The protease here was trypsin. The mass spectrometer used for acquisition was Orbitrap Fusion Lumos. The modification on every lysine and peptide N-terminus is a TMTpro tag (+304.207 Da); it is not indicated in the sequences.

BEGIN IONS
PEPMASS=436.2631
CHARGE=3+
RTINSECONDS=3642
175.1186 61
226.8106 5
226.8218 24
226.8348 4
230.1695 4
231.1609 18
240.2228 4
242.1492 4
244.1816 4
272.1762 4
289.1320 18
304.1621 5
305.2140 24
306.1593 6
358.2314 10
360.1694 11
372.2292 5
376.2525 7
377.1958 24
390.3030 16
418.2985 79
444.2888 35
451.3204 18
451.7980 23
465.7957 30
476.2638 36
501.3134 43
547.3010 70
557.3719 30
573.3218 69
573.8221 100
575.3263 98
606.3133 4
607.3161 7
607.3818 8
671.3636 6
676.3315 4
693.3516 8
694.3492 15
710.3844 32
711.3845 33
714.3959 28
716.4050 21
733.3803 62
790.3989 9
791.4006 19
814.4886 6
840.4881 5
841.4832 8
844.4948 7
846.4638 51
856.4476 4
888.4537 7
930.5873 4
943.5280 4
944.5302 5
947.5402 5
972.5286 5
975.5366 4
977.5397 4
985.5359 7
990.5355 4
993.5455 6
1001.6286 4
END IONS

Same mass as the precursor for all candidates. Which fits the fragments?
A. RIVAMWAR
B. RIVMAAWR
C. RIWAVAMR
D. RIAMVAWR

Answer: C

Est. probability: 99%
Peak identities: 175.1186 [y1] | 306.1593 [y2] | 377.1958 [y3] | 476.2638 [y4] | 547.3010 [y5] | 733.3803 [y6] | 846.4638 [y7] | 231.1609 [b1^2] | 930.5873 [b5] | 465.7957 [b5^2] | 1001.6286 [b6] | 501.3134 [b6^2] | 289.1320 [y2-17] | 360.1694 [y3-17] | 557.3719 [b2-17] | 372.2292 [b3-17^2] | 814.4886 [b4-17] | 242.1492 [int. AVA] | 305.2140 [cleaved tag]